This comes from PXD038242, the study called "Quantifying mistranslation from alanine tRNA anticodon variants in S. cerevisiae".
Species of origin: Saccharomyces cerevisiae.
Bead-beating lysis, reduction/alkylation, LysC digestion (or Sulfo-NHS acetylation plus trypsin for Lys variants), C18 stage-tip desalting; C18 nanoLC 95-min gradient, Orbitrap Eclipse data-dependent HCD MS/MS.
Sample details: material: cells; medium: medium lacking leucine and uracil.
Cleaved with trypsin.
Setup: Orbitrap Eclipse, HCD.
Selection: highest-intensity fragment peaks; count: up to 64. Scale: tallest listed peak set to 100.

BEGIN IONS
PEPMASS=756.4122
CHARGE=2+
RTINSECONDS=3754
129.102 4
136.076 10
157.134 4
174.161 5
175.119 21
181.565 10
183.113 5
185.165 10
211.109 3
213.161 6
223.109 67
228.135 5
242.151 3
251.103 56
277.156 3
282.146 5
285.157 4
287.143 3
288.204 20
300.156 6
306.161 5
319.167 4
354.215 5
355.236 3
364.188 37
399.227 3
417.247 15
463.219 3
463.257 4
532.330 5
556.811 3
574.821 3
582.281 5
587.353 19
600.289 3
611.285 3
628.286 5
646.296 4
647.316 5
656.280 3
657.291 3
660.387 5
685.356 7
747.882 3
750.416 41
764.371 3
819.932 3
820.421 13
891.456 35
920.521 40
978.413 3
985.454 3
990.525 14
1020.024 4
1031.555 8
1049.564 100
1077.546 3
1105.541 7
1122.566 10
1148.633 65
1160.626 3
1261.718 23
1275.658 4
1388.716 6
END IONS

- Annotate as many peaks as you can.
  {"y1": 175.12, "y2": 288.20, "y3": 417.25, "y4": 587.35, "y5": 750.42, "y6": 920.52, "y7": 1049.56, "y8": 1148.63, "y8++": 574.82, "y9": 1261.72, "b2": 251.10, "b3": 364.19, "b4": 463.26, "y7-H2O": 1031.56, "a2": 223.11, "internal LV-CO": 185.17, "internal LV": 213.16, "internal YL": 277.16, "internal EK(ac)-H2O": 282.15, "internal EK(ac)": 300.16, "internal VEK(ac)": 399.23, "internal EK(ac)Y": 463.22, "imm Y": 136.08}

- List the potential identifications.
  SYLVEK(ac)YK(ac)ELR (90%)

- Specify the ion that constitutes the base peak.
  The ion observed at m/z 1049.564 is y7. It represents the last 7 residues (EKYKELR), charge 1+.

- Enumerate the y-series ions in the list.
  y1, y2, y3, y4, y5, y6, y7, y8 and y9.